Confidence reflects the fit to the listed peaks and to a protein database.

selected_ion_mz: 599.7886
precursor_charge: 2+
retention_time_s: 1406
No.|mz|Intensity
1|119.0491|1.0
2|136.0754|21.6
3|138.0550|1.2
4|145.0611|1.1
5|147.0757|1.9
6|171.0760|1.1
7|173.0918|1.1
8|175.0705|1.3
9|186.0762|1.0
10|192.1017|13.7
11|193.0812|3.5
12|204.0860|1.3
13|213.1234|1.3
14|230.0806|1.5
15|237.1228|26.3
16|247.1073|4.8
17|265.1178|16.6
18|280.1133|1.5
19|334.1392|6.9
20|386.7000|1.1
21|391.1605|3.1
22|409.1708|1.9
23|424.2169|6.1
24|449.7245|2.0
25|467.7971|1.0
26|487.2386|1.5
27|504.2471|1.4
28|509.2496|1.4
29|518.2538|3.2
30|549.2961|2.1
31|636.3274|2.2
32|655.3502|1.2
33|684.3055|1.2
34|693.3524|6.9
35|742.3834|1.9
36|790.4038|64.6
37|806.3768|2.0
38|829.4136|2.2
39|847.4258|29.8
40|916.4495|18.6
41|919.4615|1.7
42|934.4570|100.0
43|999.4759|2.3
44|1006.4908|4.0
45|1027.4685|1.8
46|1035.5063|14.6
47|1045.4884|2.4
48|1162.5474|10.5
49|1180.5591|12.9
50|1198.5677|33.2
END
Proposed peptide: YTSGPGSRISSS
Certainty: high
Calculated monoisotopic mass: 1197.5626 Da
Bonds covered: 10 of 11
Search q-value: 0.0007
Protein: Keratin, type II cytoskeletal 8 (KRT8, P05787)
Position in protein: 25-36
Protein's organism: Homo sapiens
Residues whose order the peaks leave open: none
Marked peaks: 136.0754 is immonium Y, 145.0611 is SG internal, 175.0705 is y2-H2O, 193.0812 is y2, 237.1228 is a2, 247.1073 is b2-H2O, 265.1178 is b2, 280.1133 is y3, 334.1392 is b3-H2O, 386.7000 is y8-H2O 2+, 391.1605 is b4-H2O, 409.1708 is b4, 424.2169 is y9 2+, 509.2496 is y11-H2O 2+, 518.2538 is y11 2+, 549.2961 is y5, 636.3274 is y6, 693.3524 is y7, 790.4038 is y8, 806.3768 is b8, 829.4136 is y9-H2O, 847.4258 is y9, 916.4495 is y10-H2O, 919.4615 is b9, 934.4570 is y10, 1006.4908 is b10, 1035.5063 is y11, 1198.5677 is prec

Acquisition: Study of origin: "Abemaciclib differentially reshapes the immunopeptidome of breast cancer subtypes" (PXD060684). This one is from Homo sapiens. Sample details: strain: CAMA-1; material: cell line; health: breast adenocarcinoma (HR+); treatment: abemaciclib. The analysis was done without digesting the sample with a protease. MS/MS acquired on LTQ FT.